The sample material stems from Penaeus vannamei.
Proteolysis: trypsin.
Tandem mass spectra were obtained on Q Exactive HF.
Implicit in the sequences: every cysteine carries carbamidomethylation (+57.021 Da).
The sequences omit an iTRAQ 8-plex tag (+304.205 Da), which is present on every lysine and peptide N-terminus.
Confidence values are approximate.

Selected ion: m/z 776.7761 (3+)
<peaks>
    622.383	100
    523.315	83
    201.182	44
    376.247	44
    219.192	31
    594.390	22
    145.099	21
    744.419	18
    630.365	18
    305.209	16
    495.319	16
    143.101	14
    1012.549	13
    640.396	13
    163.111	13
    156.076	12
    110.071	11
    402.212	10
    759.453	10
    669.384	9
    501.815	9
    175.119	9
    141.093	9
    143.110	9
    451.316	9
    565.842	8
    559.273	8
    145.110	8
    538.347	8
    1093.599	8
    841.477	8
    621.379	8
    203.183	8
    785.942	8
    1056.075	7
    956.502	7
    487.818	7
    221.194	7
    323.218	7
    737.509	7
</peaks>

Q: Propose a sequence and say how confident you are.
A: KHQQEIDTAMSK [very high]

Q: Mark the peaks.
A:
imm. H: 110.071
tag ion: 305.209
y1: 451.316
b3 2+: 501.815
y2: 538.347
b4 2+: 565.842
b5 2+: 630.365
y3: 669.384
b1: 737.509
b7 2+: 744.419
b8-H2O 2+: 785.942
y5: 841.477
y6: 956.502

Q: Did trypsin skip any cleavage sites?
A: 1 found, after K1.